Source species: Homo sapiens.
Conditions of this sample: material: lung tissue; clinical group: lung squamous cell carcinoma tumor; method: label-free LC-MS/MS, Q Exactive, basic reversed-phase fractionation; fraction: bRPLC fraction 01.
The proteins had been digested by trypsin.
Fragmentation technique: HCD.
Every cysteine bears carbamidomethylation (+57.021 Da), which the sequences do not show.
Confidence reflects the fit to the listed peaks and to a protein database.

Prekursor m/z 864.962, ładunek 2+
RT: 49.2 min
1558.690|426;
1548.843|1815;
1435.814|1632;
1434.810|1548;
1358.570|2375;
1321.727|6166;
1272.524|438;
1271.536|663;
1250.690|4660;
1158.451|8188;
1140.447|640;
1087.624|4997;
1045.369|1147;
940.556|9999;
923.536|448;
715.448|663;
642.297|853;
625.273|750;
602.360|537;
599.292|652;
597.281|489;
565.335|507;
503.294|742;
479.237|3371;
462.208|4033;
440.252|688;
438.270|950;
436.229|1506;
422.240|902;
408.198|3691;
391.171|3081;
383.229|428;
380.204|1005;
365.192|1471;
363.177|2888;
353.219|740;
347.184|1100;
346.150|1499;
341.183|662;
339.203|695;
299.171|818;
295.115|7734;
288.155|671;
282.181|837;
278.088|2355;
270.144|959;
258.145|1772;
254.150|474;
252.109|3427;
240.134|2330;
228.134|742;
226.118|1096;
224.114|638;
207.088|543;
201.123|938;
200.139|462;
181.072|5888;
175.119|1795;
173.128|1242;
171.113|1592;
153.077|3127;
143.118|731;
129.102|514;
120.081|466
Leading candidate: (+43.01)-HNIAYFPQIVSVAAR
Confidence in the match: 99%
Mods: carbamylation on the N-terminus
Theoretical neutral mass: 1727.9107 Da
Protein match: Isochorismatase domain-containing protein 2 (ISOC2, Q96AB3)
Organism: Homo sapiens
Neutral mass: 1727.909 Da
Fragment assignments: {"F immonium": 120.081, "internal-VA-28": 143.118, "a1": 153.077, "internal-VA": 171.113, "y1": 175.119, "b1": 181.072, "internal-NI-28": 200.139, "internal-PQ": 226.118, "internal-NI": 228.134, "internal-SVA-18": 240.134, "internal-SVA": 258.145, "b2-17": 278.088, "b2": 295.115, "internal-NIA": 299.171, "internal-PQI": 339.203, "a3": 380.204, "b3-17": 391.171, "b3": 408.198, "internal-PQIV": 438.270, "b4-17": 462.208, "b4": 479.237, "y5": 503.294, "y6": 602.360, "b5-17": 625.273, "b5": 642.297, "y7": 715.448, "y9-17": 923.536, "y9": 940.556, "y10": 1087.624, "y11": 1250.690, "y12": 1321.727, "y13": 1434.810, "y13 isotope": 1435.814, "y14": 1548.843}